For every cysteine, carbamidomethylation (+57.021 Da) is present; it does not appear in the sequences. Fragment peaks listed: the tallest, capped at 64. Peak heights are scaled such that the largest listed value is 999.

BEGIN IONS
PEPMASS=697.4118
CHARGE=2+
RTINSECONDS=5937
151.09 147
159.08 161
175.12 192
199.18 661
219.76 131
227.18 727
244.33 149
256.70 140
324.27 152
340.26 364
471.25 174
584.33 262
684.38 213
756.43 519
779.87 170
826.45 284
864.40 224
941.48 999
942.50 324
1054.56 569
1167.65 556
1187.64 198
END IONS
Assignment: IILIDAASHATLR
Match probability: 0.99
Monoisotopic mass: 1392.8089 Da; Share of listed intensity explained: 71%; Bond coverage: 6 of 12; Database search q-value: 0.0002; Source protein: KaiC domain-containing protein (aq_204, O66582); Position in protein: 135-147; Taxon: Aquifex aeolicus; Precursor neutral mass: 1392.809 Da
Assigned peaks: internal-AS 159.08 | y1 175.12 | a2 199.18 | b2 227.18 | b3 340.26 | y9 2+ 471.25 | y11 2+ 584.33 | y6 684.38 | y8 826.45 | y9 941.48 | y10 1054.56 | y11 1167.65

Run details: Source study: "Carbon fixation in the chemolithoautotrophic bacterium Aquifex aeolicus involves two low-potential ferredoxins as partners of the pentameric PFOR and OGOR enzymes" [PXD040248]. Sampled organism(s): Aquifex aeolicus. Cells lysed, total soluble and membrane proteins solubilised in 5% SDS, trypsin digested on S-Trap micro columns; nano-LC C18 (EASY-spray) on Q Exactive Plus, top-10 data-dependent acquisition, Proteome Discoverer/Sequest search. Sample conditions: strain: VF5; material: cells; medium: SME mineral medium with H2/CO2 and thiosulfate; time: late exponential phase; extract: soluble fraction. The digest was prepared with trypsin. For these spectra the fragmentation method was HCD.